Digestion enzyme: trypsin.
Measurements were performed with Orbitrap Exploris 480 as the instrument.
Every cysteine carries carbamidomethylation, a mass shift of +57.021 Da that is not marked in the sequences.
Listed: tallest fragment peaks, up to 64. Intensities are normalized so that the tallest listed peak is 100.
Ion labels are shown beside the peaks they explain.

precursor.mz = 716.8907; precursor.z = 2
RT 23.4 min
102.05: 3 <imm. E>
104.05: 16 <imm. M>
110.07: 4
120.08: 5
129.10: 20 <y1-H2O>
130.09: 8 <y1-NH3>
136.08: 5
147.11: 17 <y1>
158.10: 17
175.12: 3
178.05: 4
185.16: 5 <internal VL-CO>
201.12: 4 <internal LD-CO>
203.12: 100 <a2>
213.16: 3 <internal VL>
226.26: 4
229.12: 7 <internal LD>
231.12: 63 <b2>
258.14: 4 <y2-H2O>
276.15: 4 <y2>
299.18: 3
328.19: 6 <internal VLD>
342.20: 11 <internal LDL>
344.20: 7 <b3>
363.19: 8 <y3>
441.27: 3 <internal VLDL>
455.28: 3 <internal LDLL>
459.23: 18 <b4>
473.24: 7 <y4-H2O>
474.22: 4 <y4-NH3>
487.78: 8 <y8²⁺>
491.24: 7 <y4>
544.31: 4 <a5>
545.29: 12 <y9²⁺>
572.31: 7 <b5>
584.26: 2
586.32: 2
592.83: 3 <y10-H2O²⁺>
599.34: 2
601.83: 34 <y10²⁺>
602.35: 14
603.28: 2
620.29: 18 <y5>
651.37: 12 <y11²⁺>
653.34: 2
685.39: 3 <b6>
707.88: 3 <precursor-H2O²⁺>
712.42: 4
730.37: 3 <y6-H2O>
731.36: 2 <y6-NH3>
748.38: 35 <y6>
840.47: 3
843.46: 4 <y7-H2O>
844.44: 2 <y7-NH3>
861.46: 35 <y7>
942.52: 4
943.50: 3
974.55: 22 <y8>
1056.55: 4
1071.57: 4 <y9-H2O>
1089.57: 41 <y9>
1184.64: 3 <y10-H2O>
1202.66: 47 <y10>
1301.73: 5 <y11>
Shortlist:
#1 MVLDLLKEQSEK, probability 99%
Mods: none
Chemical formula: C62H109N15O21S
Backbone bonds with an ion: 11 of 11
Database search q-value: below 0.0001
Residues whose order the peaks leave open: none